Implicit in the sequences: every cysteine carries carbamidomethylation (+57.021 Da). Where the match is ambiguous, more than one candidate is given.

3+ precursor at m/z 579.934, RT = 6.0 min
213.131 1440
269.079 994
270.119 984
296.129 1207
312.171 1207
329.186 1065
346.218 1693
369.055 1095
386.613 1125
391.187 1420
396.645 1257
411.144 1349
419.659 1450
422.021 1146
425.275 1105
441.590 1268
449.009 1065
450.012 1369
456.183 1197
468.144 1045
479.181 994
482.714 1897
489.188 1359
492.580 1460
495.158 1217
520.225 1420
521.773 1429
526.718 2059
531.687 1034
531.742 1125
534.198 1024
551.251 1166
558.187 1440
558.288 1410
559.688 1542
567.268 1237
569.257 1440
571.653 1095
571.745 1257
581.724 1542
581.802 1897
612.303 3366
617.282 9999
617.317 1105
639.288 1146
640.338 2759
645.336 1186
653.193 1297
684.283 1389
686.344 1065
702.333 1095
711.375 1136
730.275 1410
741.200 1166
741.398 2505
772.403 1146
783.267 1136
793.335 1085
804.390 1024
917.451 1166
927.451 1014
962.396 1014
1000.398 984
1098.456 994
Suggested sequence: GSSLHSDPSETGASHLR
Confidence: 0.90
Other candidates: nothing close
Monoisotopic mass: 1736.8078 Da; Matched intensity: 12%; Bond coverage: 5 of 16; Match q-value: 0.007; Observed mass: 1736.780 Da
Fragment assignments: 213.13 (y3^2), 551.25 (b6-H2O), 569.26 (b6), 640.34 (y6), 684.28 (b7), 741.40 (y7), 1098.46 (b11)

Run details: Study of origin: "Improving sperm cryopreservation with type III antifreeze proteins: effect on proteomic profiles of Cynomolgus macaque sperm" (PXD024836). Experimental condition: organism: Macaca fascicularis; material: sperm. Digestion: trypsin. Acquisition was done on timsTOF Pro.